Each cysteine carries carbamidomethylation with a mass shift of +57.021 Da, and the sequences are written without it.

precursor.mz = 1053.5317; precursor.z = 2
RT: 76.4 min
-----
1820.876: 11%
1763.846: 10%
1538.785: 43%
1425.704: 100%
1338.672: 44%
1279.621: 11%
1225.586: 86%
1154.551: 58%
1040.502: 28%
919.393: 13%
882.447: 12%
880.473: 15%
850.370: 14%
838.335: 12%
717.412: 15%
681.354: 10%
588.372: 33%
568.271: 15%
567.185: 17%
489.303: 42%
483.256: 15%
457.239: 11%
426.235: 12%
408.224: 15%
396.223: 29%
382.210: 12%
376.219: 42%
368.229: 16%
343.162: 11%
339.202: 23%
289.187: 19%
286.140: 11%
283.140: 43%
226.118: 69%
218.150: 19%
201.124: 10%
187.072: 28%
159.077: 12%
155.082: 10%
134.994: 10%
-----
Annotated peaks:
int(GP)	155.082
a2	159.077
b2	187.072
y2-NH3	201.124
y2	218.150
int(PQ)	226.118
int(GPQ)	283.140
b3	286.140
y3	289.187
int(PQL)	339.202
b4	343.162
y4	376.219
int(VGPQ)	382.210
int(GPQL)	396.223
int(PQLS)	426.235
y5	489.303
int(NCYE)	567.185
b6	568.271
y6	588.372
b7	681.354
y7	717.412
y8	880.473
y16^2+	882.447
y9	1040.502
y10	1154.551
y11	1225.586
y12	1338.672
y13	1425.704
y14	1538.785
Rank 1: DAVGPQLSLANCYEVLSAAK, firm
Formula: C91H148N24O31S
Monoisotopic mass: 2105.0463 Da
Error: +1.2 ppm
Matched intensity: 86%
Cleavages seen: 16 of 19
Source protein: Kelch repeat and BTB domain-containing protein 11 (KBTBD11, O94819)
Location: 225-244
Residues the ladder does not order: D1-A2, P5-Q6, A19-K20

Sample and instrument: The sample was sourced from Homo sapiens. The spectra were recorded with HCD fragmentation.